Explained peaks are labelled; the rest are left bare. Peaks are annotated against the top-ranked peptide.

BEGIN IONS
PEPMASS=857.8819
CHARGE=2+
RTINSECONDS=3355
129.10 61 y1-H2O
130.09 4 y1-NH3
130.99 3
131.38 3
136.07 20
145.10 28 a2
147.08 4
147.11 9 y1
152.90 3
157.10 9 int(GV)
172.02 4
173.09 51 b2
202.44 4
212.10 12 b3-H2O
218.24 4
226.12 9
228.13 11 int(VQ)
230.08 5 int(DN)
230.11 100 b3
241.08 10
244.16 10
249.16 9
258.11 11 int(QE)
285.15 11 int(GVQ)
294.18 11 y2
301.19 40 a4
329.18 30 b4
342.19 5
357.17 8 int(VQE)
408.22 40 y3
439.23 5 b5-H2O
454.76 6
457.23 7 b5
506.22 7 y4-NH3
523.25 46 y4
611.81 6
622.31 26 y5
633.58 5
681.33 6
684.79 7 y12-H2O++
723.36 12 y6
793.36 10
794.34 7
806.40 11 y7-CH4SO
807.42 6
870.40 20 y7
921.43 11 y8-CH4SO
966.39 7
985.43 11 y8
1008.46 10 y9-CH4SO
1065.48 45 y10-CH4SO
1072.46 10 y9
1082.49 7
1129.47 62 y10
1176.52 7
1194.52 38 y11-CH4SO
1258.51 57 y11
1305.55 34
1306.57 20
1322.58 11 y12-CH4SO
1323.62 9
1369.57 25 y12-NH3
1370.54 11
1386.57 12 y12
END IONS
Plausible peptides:
  TAGVQEGSDM[Oxidation]TVDNFK: 0.99
Modified residues: oxidation on M10 | Molecular formula: C70H111N19O29S | Monoisotopic mass: 1713.7516 Da | Mass error: -1.4 ppm | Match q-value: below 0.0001 | From protein: DUOX (MEDL_49121, A0A8S3TS27) | Species: Mytilus edulis | Stretches of unproven order: T1-A2

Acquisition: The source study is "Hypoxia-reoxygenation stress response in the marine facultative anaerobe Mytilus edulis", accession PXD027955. Sample source (organism): Mytilus edulis. The study tests how isolated mitochondria of the blue mussel respond to acute hypoxia-reoxygenation stress (10 min anoxia then 15 min reoxygenation) compared with normoxic controls. Enriched mitochondrial phosphoproteins were analysed by label-free LC-MS/MS in five biological replicates per condition. Experimental condition: material: digestive gland mitochondria; extract: phosphoprotein enrichment; treatment: normoxic control. The digestion used trypsin. MS instrument: Q Exactive.